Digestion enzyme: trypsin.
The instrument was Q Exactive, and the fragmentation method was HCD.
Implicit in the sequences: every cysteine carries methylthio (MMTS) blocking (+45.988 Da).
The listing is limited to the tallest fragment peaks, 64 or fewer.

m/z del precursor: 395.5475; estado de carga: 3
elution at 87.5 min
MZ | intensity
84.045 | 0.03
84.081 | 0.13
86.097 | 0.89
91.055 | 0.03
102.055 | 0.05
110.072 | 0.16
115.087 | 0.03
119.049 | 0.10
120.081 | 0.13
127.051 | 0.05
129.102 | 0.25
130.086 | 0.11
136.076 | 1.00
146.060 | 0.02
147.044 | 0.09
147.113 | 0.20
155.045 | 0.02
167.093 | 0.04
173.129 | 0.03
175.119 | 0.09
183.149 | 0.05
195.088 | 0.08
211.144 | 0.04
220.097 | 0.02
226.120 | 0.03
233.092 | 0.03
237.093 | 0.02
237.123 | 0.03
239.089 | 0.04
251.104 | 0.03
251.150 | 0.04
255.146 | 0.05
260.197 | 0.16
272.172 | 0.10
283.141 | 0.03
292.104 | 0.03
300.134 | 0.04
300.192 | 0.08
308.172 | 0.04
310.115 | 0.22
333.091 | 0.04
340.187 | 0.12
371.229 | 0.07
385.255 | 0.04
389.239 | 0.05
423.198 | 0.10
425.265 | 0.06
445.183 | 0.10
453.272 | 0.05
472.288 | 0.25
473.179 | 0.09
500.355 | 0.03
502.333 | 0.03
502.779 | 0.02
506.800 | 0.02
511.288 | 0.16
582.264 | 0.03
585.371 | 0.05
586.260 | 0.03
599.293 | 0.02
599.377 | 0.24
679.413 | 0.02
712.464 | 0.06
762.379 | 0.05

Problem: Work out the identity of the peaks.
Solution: 147.113 = y1; 260.197 = y2; 389.239 = y3; 599.377 = y5; 300.192 = y5^2+; 712.464 = y6; 425.265 = y7^2+; 511.288 = y9^2+; 473.179 = b4; 237.093 = b4^2+; 586.260 = b5; 129.102 = y1-H2O; 130.086 = y1-NH3; 371.229 = y3-H2O; 502.779 = y9-NH3^2+; 251.104 = a2; 445.183 = a4; 167.093 = internal GH-CO; 183.149 = internal LP-CO; 195.088 = internal GH; 211.144 = internal LP; 251.150 = internal HL; 308.172 = internal GHL; 310.115 = internal DGH; 340.187 = internal PIE; 423.198 = internal DGHL; 453.272 = internal LPIE; 84.045 = immonium E-H2O; 84.081 = immonium K-NH3; 86.097 = immonium L/I; 102.055 = immonium E; 110.072 = immonium H; 136.076 = immonium Y

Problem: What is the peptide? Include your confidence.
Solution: YDGHLPIEIK (secure)

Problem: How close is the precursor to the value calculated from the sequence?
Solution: The m/z calculates to 395.5485, so the error is -2.6 ppm.